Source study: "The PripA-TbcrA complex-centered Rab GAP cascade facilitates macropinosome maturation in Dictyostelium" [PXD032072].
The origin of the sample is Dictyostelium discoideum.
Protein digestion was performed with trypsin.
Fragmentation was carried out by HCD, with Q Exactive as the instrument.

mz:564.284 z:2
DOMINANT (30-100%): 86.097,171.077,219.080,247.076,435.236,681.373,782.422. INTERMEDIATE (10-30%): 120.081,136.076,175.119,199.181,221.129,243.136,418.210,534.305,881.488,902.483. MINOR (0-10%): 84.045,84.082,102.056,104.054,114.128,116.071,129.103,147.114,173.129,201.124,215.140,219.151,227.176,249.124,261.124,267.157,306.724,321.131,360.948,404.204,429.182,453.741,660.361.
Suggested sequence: DMVTFVPYR (confidence 99%)
Modified residues: none; Theoretical neutral mass: 1126.5481 Da; Intensity explained: 63%; Cleavages seen: 6 of 8; Protein's organism: Dictyostelium discoideum; Residues whose order the peaks leave open: D1-M2, P7-Y8
Fragment annotation: Imm-M at 104.054 | Imm-F at 120.081 | Imm-Y at 136.076 | internal VT-CO at 173.129 | y1 at 175.119 | internal VT at 201.124 | a2 at 219.080 | internal TF-CO at 221.129 | b2 at 247.076 | internal TF at 249.124 | internal PY at 261.124 | y3-NH3 at 418.210 | b4-H2O at 429.182 | y3 at 435.236 | y4 at 534.305 | y5 at 681.373 | y6 at 782.422 | y7 at 881.488